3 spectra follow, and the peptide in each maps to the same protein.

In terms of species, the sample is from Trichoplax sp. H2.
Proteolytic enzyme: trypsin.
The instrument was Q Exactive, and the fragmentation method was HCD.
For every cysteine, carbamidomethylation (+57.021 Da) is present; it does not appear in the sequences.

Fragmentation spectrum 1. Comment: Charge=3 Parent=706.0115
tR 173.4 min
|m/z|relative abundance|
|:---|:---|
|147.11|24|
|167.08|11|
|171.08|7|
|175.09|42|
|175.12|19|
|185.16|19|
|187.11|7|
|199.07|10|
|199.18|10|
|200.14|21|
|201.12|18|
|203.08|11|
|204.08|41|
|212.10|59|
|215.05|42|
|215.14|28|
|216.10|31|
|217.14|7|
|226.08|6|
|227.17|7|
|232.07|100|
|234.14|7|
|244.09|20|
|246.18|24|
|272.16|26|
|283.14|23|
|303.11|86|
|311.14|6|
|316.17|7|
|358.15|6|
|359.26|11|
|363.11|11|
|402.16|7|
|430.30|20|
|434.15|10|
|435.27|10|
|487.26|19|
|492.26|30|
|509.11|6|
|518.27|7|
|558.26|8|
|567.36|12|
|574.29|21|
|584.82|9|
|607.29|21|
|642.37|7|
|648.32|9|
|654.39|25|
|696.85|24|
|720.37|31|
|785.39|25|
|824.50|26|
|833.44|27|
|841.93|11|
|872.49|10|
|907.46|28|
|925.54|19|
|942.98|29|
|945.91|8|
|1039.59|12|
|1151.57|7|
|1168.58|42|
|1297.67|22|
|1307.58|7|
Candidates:
1. ACAMLSNAEENTGLSHALVK, 99%
Interpreted peaks: 147.11 is y1; 246.18 is y2; 359.26 is y3; 430.30 is y4; 567.36 is y5; 654.39 is y6; 824.50 is y8; 925.54 is y9; 1039.59 is y10; 584.82 is y11^2; 1297.67 is y12; 785.39 is y15^2; 841.93 is y16^2; 907.46 is y17^2; 942.98 is y18^2; 232.07 is b2; 303.11 is b3; 434.15 is b4; 204.08 is a2; 201.12 is int LS; 203.08 is int AM; 216.10 is int NT; 226.08 is int EN-18; 244.09 is int EN; 272.16 is int TGL; 316.17 is int AML; 363.11 is int CAM; 402.16 is int SNAE

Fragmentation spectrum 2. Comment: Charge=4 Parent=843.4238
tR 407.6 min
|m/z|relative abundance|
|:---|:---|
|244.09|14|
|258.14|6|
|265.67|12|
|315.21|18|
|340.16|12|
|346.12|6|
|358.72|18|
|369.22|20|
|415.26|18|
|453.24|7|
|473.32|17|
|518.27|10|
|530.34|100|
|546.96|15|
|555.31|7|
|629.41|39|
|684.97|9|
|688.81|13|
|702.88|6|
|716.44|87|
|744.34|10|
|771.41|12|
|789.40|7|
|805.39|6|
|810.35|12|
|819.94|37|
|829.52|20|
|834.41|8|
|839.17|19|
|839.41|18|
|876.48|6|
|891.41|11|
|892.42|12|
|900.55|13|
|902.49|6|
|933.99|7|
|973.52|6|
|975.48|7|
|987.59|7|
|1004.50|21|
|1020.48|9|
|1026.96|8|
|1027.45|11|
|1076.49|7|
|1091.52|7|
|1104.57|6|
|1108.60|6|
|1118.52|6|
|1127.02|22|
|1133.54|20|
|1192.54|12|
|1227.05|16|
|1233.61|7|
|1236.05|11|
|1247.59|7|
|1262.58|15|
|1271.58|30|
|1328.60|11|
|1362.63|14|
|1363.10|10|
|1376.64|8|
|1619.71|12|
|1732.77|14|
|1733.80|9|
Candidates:
1. DTELREFLENEQDLPHATNMSALSVGGLKR, 99%
Interpreted peaks: 473.32 is y4; 530.34 is y5; 265.67 is y5^2; 629.41 is y6; 315.21 is y6^2; 716.44 is y7; 358.72 is y7^2; 829.52 is y8; 415.26 is y8^2; 900.55 is y9; 987.59 is y10; 702.88 is y14^2; 771.41 is y15^2; 819.94 is y16^2; 546.96 is y16^3; 876.48 is y17^2; 933.99 is y18^2; 789.40 is y28^4; 346.12 is b3; 744.34 is b6; 891.41 is b7; 1004.50 is b8; 1133.54 is b9; 1247.59 is b10; 1376.64 is b11; 688.81 is b11^2; 1619.71 is b13; 1732.77 is b14; 1127.02 is b19^2; 1192.54 is b20^2; 1236.05 is b21^2; 1271.58 is b22^2; 1118.52 is b19-17^2; 1227.05 is b21-18^2; 1262.58 is b22-18^2; 1362.63 is b24-18^2; 1363.10 is b24-17^2; 839.17 is precursor-17^4; 244.09 is int EN; 892.42 is b7 M+1

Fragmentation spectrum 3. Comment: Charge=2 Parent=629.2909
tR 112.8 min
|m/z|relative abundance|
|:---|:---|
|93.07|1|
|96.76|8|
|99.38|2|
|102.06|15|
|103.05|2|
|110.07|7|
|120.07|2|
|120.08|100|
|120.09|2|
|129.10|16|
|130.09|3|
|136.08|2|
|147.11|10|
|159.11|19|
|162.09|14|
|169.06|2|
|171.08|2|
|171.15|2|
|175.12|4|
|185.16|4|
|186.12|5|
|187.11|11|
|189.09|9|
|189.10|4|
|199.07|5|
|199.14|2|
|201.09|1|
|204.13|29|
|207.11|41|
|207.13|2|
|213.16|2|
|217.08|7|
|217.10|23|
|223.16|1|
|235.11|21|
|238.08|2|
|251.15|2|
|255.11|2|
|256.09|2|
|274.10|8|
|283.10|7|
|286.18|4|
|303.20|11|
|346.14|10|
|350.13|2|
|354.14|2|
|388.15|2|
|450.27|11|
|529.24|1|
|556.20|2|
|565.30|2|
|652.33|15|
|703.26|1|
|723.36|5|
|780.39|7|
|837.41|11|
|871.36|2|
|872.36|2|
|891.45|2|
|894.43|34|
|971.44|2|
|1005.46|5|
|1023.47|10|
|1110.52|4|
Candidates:
1. FSEGGGASDFVGK, 99%
Interpreted peaks: 147.11 is y1; 204.13 is y2; 303.20 is y3; 450.27 is y4; 565.30 is y5; 652.33 is y6; 723.36 is y7; 780.39 is y8; 837.41 is y9; 894.43 is y10; 1023.47 is y11; 235.11 is b2; 129.10 is y1-18; 130.09 is y1-17; 186.12 is y2-18; 187.11 is y2-17; 286.18 is y3-17; 1005.46 is y11-18; 217.10 is b2-18; 346.14 is b3-18; 207.11 is a2; 189.09 is int SE-28; 199.07 is int SE-18; 217.08 is int SE; 256.09 is int SEG-18; 274.10 is int SEG; 350.13 is int SDF; 102.06 is immonium E; 120.08 is immonium F

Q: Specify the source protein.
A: Sorting nexin-2 (TRIADDRAFT_22154, B3RSC5, Trichoplax adhaerens).

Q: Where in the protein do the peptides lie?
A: FSEGGGASDFVGK (80-92), DTELREFLENEQDLPHATNMSALSVGGLKR (113-142), ACAMLSNAEENTGLSHALVK (206-225).

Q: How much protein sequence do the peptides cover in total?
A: A total of 63 of 378 residues (17%).